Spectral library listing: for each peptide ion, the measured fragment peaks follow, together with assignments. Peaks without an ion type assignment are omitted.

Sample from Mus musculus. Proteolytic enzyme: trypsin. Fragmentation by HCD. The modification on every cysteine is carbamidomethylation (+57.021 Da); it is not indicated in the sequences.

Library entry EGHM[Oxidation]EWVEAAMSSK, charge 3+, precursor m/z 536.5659
102.055 = 374 "a1"
104.053 = 154 "imm. M"
110.071 = 167 "imm. H"
129.102 = 1000 "y1-H2O"
130.086 = 245 "y1-NH3"
147.113 = 470 "y1"
159.092 = 476 "imm. W"
234.145 = 271 "y2"
272.124 = 126 "internal-EAA"
321.177 = 510 "y3"
324.130 = 101 "b3"
384.642 = 145 "b6-H2O++"
452.217 = 356 "y4"
453.155 = 90 "b4-H2O"
471.167 = 88 "b4"
523.254 = 404 "y5"
582.197 = 236 "b5-H2O"
594.291 = 549 "y6"
600.207 = 259 "b5"
705.322 = 242 "y7-H2O"
722.291 = 117 "b13-H2O++"
723.334 = 699 "y7"
758.291 = 125 "a6"
768.277 = 150 "b6-H2O"
786.287 = 408 "b6"
822.403 = 132 "y8"
885.353 = 84 "b7"
Match confidence: secure

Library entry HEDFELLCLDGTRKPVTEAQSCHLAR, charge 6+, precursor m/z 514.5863
101.071 = 1000 "imm. Q"
102.055 = 629 "imm. E"
110.071 = 654 "imm. H"
120.081 = 885 "imm. F"
133.043 = 419 "imm. C(cam)"
175.119 = 254 "y1"
267.109 = 211 "b2"
382.136 = 398 "b3"
529.204 = 568 "b4"
604.317 = 233 "y16+++"
642.659 = 447 "y17+++"
658.247 = 770 "b5"
680.353 = 405 "y18+++"
733.697 = 287 "y19+++"
743.364 = 450 "y6"
771.332 = 367 "b6"
871.419 = 234 "y7"
942.458 = 236 "y8"
Match confidence: secure

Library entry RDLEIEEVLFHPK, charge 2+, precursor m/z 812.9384
102.055 = 38 "imm. E"
110.071 = 1000 "imm. H"
120.081 = 445 "imm. F"
129.102 = 215 "y1-H2O"
130.086 = 47 "y1-NH3"
147.113 = 180 "y1"
226.155 = 163 "y2-H2O"
235.119 = 78 "internal-HP"
244.166 = 745 "y2"
257.140 = 45 "internal-FH-CO"
272.135 = 45 "b2"
285.135 = 35 "internal-FH"
363.214 = 59 "y3-H2O"
381.225 = 134 "y3"
443.220 = 63 "b7++"
492.754 = 92 "b8++"
514.263 = 50 "b4"
528.295 = 33 "y4"
549.296 = 53 "b9++"
691.360 = 155 "b11++"
756.389 = 60 "b6"
803.934 = 72 "p-H2O++"
804.429 = 87 "p-NH3++"
885.432 = 185 "b7"
956.504 = 26 "a8"
984.501 = 209 "b8"
1069.591 = 72 "a9"
1080.558 = 31 "b9-NH3"
1097.585 = 361 "b9"
1216.659 = 267 "a10"
1227.626 = 53 "b10-NH3"
1244.654 = 889 "b10"
1353.719 = 191 "a11"
1364.689 = 32 "b11-NH3"
1381.712 = 542 "b11"
Match confidence: secure